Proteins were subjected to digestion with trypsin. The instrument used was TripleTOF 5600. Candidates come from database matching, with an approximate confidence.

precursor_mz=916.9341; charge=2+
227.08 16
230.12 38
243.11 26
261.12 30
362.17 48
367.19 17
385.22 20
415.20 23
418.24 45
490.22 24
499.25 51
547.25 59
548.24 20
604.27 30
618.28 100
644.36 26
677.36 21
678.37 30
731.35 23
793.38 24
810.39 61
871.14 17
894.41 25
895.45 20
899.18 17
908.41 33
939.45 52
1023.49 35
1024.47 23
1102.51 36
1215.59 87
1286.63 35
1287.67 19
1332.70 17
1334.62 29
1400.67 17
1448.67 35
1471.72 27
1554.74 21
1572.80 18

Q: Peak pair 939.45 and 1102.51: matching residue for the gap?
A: The spacing comes out at 163.06. That corresponds to tyrosine (Y), residue mass 163.06.

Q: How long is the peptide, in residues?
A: 18 residues.

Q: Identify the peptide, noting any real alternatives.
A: ELAANPDVEYIAGGATQN
Estimated confidence: confident, 99%

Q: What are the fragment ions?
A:
mz,ion
618.28,y7
1215.59,b11
810.39,b8
547.25,y6
939.45,b9
499.25,b5
362.17,y3
230.12,internal TQ
1102.51,b10
1023.49,y10
1286.63,b12
1448.67,y14
908.41,precursor-NH3^2
261.12,y2
1334.62,y13
1471.72,b15
793.38,b8-NH3
490.22,y5
415.20,y4-H2O
1554.74,b16-H2O
367.19,b4-H2O
1400.67,b14

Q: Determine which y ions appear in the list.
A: y2, y3, y5, y6, y7, y10, y13 and y14.

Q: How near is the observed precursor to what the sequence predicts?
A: The computed m/z is 916.9367; the error is therefore -2.8 ppm.

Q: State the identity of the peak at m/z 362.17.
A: The ion at m/z 362.17 is y3, corresponding to the last 3 residues (TQN), charge 1+.